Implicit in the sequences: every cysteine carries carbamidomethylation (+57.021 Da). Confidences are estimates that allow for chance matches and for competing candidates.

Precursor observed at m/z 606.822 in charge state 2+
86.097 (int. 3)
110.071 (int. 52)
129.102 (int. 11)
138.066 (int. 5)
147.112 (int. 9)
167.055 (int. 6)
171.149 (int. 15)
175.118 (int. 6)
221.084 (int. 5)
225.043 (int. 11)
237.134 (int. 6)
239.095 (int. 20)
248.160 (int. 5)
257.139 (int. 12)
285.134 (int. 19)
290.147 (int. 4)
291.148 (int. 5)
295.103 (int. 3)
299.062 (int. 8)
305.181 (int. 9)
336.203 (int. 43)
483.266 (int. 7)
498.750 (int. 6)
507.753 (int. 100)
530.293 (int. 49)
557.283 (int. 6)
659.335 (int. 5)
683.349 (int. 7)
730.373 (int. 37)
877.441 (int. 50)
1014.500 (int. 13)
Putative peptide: VVHFAEPGAGTK, 0.99
Mods: none; Elemental formula: C55H85N15O16; Calculated monoisotopic mass: 1211.6299 Da; Matched intensity: 86%; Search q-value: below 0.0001; Stretches of unproven order: P7-A9
Fragment ions: y1 = 147.11 | y2 = 248.16 | y3 = 305.18 | y6 = 530.29 | y7 = 659.34 | y8 = 730.37 | y9 = 877.44 | y10 = 1014.50 | y10(2+) = 507.75 | y11(2+) = 557.28 | b3 = 336.20 | b4 = 483.27 | b6 = 683.35 | y1-H2O = 129.10 | y6-NH3(2+) = 257.14 | y10-H2O(2+) = 498.75 | a2 = 171.15 | int VH = 237.13 | int HF = 285.13 | H immonium = 110.07

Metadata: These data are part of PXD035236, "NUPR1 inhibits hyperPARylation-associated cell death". The analysed material came from Homo sapiens. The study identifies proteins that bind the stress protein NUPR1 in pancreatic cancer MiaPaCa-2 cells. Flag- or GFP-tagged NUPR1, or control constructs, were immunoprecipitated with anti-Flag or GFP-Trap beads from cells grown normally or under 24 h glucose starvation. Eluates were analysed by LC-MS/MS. Conditions of this sample: strain: MiaPaCa-2; material: cell lysate immunoprecipitate; genotype: Flag-NUPR1 overexpression; treatment: glucose starvation; time: 24 h; extract: anti-Flag immunoprecipitation. Proteolysis: trypsin. Recorded with HCD fragmentation (instrument: Q Exactive Plus).